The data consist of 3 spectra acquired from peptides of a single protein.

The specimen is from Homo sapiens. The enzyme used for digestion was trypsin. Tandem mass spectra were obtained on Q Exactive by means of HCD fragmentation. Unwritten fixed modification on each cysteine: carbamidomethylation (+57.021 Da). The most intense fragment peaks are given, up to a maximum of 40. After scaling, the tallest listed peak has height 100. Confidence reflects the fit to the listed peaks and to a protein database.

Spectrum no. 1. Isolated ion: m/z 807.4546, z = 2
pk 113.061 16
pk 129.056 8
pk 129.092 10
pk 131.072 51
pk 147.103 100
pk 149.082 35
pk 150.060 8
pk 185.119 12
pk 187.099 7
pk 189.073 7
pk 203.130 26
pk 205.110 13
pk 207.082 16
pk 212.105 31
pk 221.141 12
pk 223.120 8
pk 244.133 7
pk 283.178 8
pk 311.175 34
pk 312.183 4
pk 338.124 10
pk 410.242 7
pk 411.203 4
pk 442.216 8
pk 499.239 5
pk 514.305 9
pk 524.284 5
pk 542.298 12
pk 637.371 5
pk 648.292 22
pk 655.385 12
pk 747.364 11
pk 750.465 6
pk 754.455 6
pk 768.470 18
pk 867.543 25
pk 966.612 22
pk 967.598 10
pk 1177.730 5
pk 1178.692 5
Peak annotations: 150.060: y1; 207.082: y2; 338.124: y3; 648.292: y6; 747.364: y7; 244.133: b3; 542.298: b7; 655.385: b8; 768.470: b9; 867.543: b10; 966.612: b11; 189.073: y2-H2O; 411.203: b6-H2O; 524.284: b7-H2O; 637.371: b8-H2O; 750.465: b9-H2O; 514.305: a7; 311.175: internal VPN; 410.242: internal VVPN; 442.216: internal PNVM; 499.239: internal PNVMG
Best match: SGVAGGILLVVPNVMGM (99%)

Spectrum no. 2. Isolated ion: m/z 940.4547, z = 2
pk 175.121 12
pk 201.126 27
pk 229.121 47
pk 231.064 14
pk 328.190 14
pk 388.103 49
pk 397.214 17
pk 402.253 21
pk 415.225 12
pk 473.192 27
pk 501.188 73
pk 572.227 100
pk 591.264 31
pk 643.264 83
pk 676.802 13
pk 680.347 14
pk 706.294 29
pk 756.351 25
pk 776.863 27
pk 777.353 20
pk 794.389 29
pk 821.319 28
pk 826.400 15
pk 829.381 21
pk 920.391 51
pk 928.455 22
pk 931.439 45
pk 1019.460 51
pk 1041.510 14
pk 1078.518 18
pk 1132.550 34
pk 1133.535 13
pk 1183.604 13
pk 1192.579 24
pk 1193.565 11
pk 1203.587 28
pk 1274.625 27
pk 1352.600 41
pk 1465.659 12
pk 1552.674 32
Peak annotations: 175.121: y1; 402.253: y3; 680.347: y5; 794.389: y6; 931.439: y7; 1078.518: y8; 1192.579: y9; 1352.600: y10; 676.802: y10++; 776.863: y12++; 826.400: y13++; 229.121: b2; 328.190: b3; 415.225: b4; 777.353: y6-NH3; 397.214: b4-H2O; 201.126: a2
Best match: DLVSLCNFHNYDNLR (99%)

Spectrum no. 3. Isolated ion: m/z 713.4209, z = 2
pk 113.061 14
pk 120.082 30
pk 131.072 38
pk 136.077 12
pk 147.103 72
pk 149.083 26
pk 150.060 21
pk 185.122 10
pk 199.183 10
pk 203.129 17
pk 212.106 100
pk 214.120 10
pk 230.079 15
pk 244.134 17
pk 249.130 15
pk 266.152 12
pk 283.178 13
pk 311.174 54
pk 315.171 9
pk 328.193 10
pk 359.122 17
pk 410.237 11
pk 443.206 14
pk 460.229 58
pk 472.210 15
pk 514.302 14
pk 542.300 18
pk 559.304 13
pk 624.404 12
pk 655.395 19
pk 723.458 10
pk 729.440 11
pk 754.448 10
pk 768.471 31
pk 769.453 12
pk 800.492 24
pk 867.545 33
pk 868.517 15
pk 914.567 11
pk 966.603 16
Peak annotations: 150.060: y1; 249.130: y2; 460.229: y4; 559.304: y5; 244.134: b3; 315.171: b4; 542.300: b7; 768.471: b9; 867.545: b10; 443.206: y4-NH3; 514.302: a7; 311.174: internal VPN
Best match: SGVAGGILLVVPNVM (99%)

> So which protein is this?
Glutaminase kidney isoform, mitochondrial (GLS, O94925).

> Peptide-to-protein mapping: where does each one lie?
SGVAGGILLVVPNVM (482-496), SGVAGGILLVVPNVMGM (482-498), DLVSLCNFHNYDNLR (520-534).

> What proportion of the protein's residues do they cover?
32 of the 669 residues, or 5%.